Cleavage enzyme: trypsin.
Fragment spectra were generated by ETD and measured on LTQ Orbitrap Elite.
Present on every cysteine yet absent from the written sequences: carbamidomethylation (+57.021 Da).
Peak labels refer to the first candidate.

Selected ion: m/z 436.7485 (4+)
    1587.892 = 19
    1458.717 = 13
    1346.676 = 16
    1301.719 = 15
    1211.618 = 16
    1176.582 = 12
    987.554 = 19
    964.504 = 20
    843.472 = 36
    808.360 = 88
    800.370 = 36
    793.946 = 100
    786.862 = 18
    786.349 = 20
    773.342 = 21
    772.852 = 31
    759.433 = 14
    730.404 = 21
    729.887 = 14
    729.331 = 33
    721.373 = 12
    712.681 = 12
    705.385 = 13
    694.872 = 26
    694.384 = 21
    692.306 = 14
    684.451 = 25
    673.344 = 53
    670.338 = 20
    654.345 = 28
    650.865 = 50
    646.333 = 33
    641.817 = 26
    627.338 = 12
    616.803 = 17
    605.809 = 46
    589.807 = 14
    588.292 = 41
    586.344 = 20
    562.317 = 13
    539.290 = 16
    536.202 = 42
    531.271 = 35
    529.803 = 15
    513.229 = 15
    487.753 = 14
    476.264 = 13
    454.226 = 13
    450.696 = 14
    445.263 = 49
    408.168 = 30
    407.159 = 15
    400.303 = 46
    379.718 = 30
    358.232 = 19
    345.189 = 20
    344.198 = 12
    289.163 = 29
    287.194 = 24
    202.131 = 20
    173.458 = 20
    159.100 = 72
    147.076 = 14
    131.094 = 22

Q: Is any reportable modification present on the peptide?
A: No, there is none to report.

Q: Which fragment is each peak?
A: 793.946 -> c15^2, 159.100 -> z1, 673.344 -> z13^2, 650.865 -> c12^2, 445.263 -> z4, 400.303 -> c3, 588.292 -> z11^2, 531.271 -> z10^2, 379.718 -> z7^2, 684.451 -> c6, 287.194 -> z2, 694.384 -> c13^2, 586.344 -> c11^2, 358.232 -> z3, 987.554 -> c9, 616.803 -> z12^2, 529.803 -> c10^2, 759.433 -> z7+H, 487.753 -> z9^2, 1176.582 -> z11+H, 344.198 -> z6^2

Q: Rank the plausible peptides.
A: LLRLGNSTDALESAKR
Estimated probability: 99%
Competing matches: none

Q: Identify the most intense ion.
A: m/z 793.946 represents c15^2, namely the first 15 residues (LLRLGNSTDALESAK), charge 2+.

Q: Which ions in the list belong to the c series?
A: c3, c6, c9, c10, c11, c12, c13 and c15.

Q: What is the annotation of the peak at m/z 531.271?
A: The peak at m/z 531.271 is assigned to z10^2, which represents the last 10 residues (STDALESAKR), charge 2+.

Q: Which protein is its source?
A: Peroxisomal membrane protein 11B (Pex11b, Q9Z210), residues 58 to 73 (shared; other genes: 1).